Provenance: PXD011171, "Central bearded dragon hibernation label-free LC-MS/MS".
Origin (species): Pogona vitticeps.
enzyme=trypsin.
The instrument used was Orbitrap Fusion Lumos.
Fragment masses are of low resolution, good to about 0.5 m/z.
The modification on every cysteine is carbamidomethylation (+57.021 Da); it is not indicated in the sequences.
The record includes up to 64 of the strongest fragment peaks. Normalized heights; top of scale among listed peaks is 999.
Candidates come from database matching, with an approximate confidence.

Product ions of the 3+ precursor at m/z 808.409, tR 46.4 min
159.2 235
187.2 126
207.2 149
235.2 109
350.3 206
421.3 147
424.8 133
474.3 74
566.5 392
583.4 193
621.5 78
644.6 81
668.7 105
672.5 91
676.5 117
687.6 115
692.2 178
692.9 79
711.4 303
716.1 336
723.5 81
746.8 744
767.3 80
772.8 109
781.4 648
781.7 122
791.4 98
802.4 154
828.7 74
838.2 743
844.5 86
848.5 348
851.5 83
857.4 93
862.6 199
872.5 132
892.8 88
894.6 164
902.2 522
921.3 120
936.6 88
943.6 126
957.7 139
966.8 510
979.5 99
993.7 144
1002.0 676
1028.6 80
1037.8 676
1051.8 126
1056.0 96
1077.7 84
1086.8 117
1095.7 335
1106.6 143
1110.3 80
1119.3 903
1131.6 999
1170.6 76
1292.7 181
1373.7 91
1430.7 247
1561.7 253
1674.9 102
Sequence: SVYAAEKIMGGGKPWHKTCFR (0.99)
Modifications: only the fixed ones
Formula: C109H167N31O28S2
Bonds covered: 14 of 20
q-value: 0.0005
Taxon: Pogona vitticeps
Precursor neutral mass: 2422.205 Da
Residues the ladder does not order: S1-V2, G11-K13, P14-W15, T18-C19, F20-R21
Ion assignments: 583.4 -> y4, 711.4 -> y5, 848.5 -> y6, 424.8 -> y6^2, 1131.6 -> y8, 566.5 -> y8^2, 1373.7 -> y11, 687.6 -> y11^2, 1430.7 -> y12, 716.1 -> y12^2, 1561.7 -> y13, 781.4 -> y13^2, 1674.9 -> y14, 838.2 -> y14^2, 902.2 -> y15^2, 966.8 -> y16^2, 1002.0 -> y17^2, 668.7 -> y17^3, 1037.8 -> y18^2, 692.2 -> y18^3, 1119.3 -> y19^2, 746.8 -> y19^3, 187.2 -> b2, 350.3 -> b3, 421.3 -> b4, 621.5 -> b6, 862.6 -> b8, 993.7 -> b9, 1292.7 -> b13, 857.4 -> b16^2, 921.3 -> b17^2, 1051.8 -> b19^2, 957.7 -> y16-H2O^2, 1028.6 -> y18-H2O^2, 1110.3 -> y19-H2O^2, 474.3 -> b5-H2O, 844.5 -> b8-H2O, 159.2 -> immonium W